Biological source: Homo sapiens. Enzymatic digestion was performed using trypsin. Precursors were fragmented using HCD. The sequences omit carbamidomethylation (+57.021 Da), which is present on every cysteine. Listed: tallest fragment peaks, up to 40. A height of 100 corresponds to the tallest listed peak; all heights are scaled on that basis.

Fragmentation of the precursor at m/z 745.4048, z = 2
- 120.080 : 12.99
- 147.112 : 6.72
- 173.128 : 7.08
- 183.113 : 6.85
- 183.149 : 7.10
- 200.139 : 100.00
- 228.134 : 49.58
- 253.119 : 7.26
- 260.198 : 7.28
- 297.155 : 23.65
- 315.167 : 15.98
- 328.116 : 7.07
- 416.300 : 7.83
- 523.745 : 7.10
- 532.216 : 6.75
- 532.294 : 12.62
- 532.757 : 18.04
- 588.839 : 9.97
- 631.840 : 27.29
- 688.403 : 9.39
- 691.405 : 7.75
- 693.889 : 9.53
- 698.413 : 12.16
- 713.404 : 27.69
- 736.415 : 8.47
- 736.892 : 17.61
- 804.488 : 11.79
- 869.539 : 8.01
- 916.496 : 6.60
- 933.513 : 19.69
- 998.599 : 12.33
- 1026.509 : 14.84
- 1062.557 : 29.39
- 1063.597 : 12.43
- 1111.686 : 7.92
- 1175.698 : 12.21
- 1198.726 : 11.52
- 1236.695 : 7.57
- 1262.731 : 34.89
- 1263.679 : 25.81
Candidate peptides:
1. NLSLEELQM(+15.99)RLK, 99%
PTMs: oxidation on M9; Monoisotopic mass: 1488.7970 Da; Error: -1.3 ppm; Matched intensity: 55%; Measured neutral mass: 1488.795 Da; Order taken from the database: N1-L2, Q8-M9
Explained peaks:
147.112 y1
200.139 a2
228.134 b2
260.198 y2
297.155 b3-H2O
315.167 b3
416.300 y3
631.840 y10++
691.405 y5
713.404 parent-CH4SO++
736.892 parent-NH3++
804.488 y6
916.496 y7-NH3
933.513 y7
1062.557 y8